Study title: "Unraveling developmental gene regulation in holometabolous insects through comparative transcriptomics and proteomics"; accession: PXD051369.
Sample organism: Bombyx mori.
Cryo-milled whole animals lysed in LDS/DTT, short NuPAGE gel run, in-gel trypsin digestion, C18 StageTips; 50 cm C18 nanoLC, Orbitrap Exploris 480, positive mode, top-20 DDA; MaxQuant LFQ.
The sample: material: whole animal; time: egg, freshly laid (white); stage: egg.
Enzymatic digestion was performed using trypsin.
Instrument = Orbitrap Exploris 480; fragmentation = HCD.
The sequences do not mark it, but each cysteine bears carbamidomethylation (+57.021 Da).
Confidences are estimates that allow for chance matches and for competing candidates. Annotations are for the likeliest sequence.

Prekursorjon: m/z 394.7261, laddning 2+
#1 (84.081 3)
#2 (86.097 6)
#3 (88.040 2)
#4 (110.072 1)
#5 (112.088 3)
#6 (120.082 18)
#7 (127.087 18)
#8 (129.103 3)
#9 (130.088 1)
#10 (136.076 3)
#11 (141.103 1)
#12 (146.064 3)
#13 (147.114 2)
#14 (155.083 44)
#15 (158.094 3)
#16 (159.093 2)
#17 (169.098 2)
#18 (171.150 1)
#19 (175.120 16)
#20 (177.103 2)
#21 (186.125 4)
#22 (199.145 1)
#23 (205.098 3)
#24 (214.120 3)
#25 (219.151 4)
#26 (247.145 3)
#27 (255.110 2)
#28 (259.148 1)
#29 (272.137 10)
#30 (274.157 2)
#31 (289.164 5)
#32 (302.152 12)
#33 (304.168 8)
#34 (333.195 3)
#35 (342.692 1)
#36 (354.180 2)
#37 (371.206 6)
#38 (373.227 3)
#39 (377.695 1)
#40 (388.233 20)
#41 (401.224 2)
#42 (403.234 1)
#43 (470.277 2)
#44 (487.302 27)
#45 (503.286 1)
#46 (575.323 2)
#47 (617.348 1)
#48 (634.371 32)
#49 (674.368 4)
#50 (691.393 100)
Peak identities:
mz,ion
112.09,immonium R-NH3
120.08,immonium F
127.09,a2
155.08,b2
158.09,y1-NH3
171.15,int(VV-CO)
175.12,y1
177.10,int(GF-CO)
186.13,int(VN-CO)
199.15,int(VV)
205.10,int(GF)
214.12,int(VN)
219.15,int(FV-CO)
247.15,int(FV)
272.14,y2-NH3
274.16,a3
289.16,y2
302.15,b3
304.17,int(GFV)
371.21,y3-NH3
373.23,a4
388.23,y3
401.22,b4
403.23,int(GFVV)
470.28,y4-NH3
487.30,y4
617.35,y5-NH3
634.37,y5
674.37,y6-NH3
691.39,y6
Candidate sequences:
#1 PGFVVNR, very strong
Monoisotopic mass: 787.4341 Da; Precursor mass error: +4.5 ppm; Share of listed intensity explained: 89%; Cleavages seen: 6 of 6; Measured neutral mass: 787.438 Da; Cleavage: one end was not made by the enzyme; Residues the ladder does not order: none